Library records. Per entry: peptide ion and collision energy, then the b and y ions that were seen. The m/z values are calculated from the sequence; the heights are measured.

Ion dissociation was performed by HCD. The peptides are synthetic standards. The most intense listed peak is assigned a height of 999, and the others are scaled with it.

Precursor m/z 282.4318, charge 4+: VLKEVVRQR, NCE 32
175.119 829 y1
279.677 110 y4 2+
303.178 260 y2
329.211 410 y5 2+
393.733 999 y6 2+
457.780 909 y7 2+
558.347 80 y4

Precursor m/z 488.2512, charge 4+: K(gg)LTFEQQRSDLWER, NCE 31
175.119 180 y1
229.142 20 b3 2+
245.624 30 y3 2+
302.166 20 y4 2+
304.162 260 y2
356.229 270 b2
457.277 320 b3
481.246 100 y7 2+
490.241 400 y3
498.576 30 y11 3+
545.275 470 y8 2+
603.325 190 y4
604.345 200 b4
609.305 919 y9 2+
673.826 999 y10 2+
674.336 819 b10 2+
718.352 30 y5
730.878 50 b11 2+
733.388 100 b5
747.360 839 y11 2+
797.884 270 y12 2+
805.384 60 y6
854.426 20 y13 2+

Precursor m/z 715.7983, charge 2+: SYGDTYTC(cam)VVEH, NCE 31
156.077 999 y1
251.103 340 b2
285.119 160 y2
308.124 120 b3
384.188 270 y3
423.151 70 b4
454.203 20 y7 2+
483.256 70 y4
524.199 60 b5
643.287 150 y5
744.334 370 y6
907.398 230 y7
1008.445 170 y8
1123.472 80 y9
1180.494 450 y10